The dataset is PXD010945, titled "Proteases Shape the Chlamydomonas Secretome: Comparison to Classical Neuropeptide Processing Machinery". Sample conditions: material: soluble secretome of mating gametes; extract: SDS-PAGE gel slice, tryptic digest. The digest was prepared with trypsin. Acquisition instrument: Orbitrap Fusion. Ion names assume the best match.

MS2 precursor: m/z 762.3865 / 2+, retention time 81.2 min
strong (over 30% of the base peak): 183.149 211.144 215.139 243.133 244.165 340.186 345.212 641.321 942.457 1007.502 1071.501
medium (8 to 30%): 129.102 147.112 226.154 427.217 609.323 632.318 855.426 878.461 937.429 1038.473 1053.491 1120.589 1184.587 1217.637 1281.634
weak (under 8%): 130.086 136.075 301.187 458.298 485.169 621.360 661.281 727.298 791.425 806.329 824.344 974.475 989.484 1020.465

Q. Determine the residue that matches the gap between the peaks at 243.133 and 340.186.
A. Gap: 97.053 | Match: proline (P) | Residue mass: 97.053

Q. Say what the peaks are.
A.
m/z 147.112: y1 +K
m/z 244.165: y2 +P
m/z 345.212: y3 +T
m/z 458.298: y4 +I
m/z 621.360: y5 +Y
m/z 855.426: y7 +SM(+15.99)
m/z 942.457: y8 +S
m/z 1071.501: y9 +E
m/z 1184.587: y10 +L
m/z 1281.634: y11 +P
m/z 641.321: y11^2+
m/z 243.133: b2 +LE
m/z 340.186: b3 +P
m/z 129.102: y1-H2O
m/z 130.086: y1-NH3
m/z 226.154: y2-H2O
m/z 791.425: y7-CH4SO
m/z 878.461: y8-CH4SO
m/z 1007.502: y9-CH4SO
m/z 1053.491: y9-H2O
m/z 1120.589: y10-CH4SO
m/z 1217.637: y11-CH4SO
m/z 609.323: y11-CH4SO^2+
m/z 632.318: y11-H2O^2+
m/z 215.139: a2
m/z 183.149: internal PL-CO
m/z 211.144: internal PL
m/z 427.217: internal PLES
m/z 485.169: internal SSM(+15.99)Y
m/z 661.281: internal PLESSM(+15.99)
m/z 136.075: Imm-Y

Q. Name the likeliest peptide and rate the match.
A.
#1 LEPLESSM(+15.99)YITPK | 0.99

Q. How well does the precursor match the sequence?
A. The deviation from the calculated m/z of 762.3867 is -0.3 ppm.

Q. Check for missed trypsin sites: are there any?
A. None.